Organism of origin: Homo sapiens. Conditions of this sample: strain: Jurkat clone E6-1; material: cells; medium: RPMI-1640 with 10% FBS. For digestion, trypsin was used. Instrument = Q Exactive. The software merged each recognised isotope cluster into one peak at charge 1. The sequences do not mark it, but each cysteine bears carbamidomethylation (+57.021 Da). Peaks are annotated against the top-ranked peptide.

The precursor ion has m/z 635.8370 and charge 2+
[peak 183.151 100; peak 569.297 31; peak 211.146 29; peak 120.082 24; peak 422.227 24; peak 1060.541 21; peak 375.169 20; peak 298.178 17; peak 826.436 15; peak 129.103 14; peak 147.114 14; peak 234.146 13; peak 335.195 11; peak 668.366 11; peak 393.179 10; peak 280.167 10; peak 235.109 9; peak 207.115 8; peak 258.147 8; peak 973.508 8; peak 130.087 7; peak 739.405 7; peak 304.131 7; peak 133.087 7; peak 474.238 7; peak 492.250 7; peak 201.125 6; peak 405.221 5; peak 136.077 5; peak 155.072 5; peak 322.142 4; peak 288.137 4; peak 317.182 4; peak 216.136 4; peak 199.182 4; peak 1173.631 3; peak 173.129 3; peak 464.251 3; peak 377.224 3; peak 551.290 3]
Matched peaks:
147.114  y1
234.146  y2
335.195  y3
422.227  y4
569.297  y5
668.366  y6
739.405  y7
826.436  y8
973.508  y9
1060.541  y10
1173.631  y11
211.146  b2
298.178  b3
129.103  y1-H2O
130.087  y1-NH3
216.136  y2-H2O
317.182  y3-H2O
551.290  y5-H2O
280.167  b3-H2O
183.151  a2
173.129  int(LS-CO)
201.125  int(LS)
207.115  int(SF-CO)
235.109  int(SF)
258.147  int(SAV)
304.131  int(SFS-H2O)
322.142  int(SFS)
393.179  int(SFSA)
120.082  imm. F
Best hit: PLSFSAVFSTSK
Estimated probability: 0.99
Modifications: none
Elemental formula: C59H91N13O18
Bonds covered: 11 of 11
Neutral mass: 1269.659 Da
Order taken from the database: none